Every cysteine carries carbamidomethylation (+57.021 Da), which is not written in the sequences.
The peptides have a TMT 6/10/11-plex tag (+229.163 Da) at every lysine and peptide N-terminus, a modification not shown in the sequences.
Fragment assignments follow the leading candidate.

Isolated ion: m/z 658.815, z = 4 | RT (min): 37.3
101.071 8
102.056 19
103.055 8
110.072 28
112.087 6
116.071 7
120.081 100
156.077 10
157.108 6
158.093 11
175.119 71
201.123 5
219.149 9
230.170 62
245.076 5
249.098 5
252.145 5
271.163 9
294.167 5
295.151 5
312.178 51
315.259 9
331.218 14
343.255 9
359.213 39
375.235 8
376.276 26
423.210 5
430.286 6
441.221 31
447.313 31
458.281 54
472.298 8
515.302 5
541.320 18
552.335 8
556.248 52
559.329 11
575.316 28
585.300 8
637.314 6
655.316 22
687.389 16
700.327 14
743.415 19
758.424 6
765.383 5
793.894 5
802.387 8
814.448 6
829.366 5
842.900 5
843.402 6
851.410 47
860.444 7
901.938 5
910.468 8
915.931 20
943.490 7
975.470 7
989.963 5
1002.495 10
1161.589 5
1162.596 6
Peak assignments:
175.119: y1 +R
312.178: y2 +H
441.221: y3 +E
556.248: y4 +D
655.316: y5 +V
802.387: y6 +F
359.213: b1 +E
458.281: b2 +V
559.329: b3 +T
687.389: b4 +Q
758.424: b5 +A
1002.495: b7 +ED
637.314: b9 2+ +DR
765.383: b11 2+ +E(me)L
793.894: b12 2+ +G
851.410: b13 2+ +D
915.931: b14 2+ +E
157.108: y1-H2O
158.093: y1-NH3
294.167: y2-H2O
295.151: y2-NH3
423.210: y3-H2O
541.320: b3-H2O
700.327: b10-NH3 2+
842.900: b13-NH3 2+
331.218: a1
430.286: a2
201.123: internal-VT
245.076: internal-ED
101.071: imm Q
102.056: imm E
110.072: imm H
112.087: imm R-NH3
120.081: imm F
230.170: cleaved tag
843.402: b13-NH3 2+ isotope
Possible peptides:
* EVTQAEDDRE(me)LGDEFVDEHR | likely, 75%

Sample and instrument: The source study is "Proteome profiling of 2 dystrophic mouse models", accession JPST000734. The sample derives from Mus musculus. Sample details: strain: C57BL/6 background; material: tibialis anterior muscle; health: mixed: healthy and Duchenne muscular dystrophy models; time: 80 weeks of age; multiplexed genotypes: wild type, mdx, mdx52 (3 mice each); fraction: IEF fraction 18. Enzyme used for proteolysis: trypsin. Instrument = Q Exactive; fragmentation = HCD.